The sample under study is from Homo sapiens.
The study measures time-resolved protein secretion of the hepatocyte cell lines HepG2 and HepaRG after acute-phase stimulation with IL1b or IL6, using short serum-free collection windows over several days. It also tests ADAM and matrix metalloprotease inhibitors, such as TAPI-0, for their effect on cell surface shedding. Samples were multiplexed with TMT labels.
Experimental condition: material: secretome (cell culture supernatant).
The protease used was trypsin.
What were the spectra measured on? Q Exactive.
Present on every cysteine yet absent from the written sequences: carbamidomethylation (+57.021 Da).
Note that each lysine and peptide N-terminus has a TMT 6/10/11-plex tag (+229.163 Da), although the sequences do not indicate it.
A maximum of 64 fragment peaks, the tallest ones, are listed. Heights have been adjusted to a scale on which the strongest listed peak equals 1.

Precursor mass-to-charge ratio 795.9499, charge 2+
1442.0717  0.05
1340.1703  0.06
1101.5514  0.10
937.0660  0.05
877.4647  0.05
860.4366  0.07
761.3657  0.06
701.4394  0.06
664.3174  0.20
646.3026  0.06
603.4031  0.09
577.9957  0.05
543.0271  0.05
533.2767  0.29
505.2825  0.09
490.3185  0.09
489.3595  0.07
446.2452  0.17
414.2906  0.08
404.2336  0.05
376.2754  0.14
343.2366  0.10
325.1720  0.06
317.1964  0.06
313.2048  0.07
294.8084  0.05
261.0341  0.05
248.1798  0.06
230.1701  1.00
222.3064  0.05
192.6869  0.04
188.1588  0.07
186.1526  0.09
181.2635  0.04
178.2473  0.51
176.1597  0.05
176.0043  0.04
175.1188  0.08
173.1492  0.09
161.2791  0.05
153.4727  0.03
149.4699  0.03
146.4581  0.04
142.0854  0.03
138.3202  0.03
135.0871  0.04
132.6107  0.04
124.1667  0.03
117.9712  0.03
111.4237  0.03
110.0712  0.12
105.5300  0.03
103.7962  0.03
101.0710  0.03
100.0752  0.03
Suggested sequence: SESMPVQLNK [almost certain]
Mods: only the fixed ones
Precursor error: -0.0 ppm
Bond coverage: 8 of 9
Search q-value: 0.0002
Protein: TBC1 domain family member 5 (TBC1D5, Q92609)
Protein positions: 520-529
Organism: Homo sapiens
Neutral mass: 1589.885 Da
Peak labels:
- 101.0710: Q immonium
- 230.1701: whole tag
- 376.2754: y1
- 446.2452: b2
- 490.3185: y2
- 505.2825: a3
- 533.2767: b3
- 603.4031: y3
- 646.3026: b4-H2O
- 664.3174: b4
- 761.3657: b5
- 860.4366: b6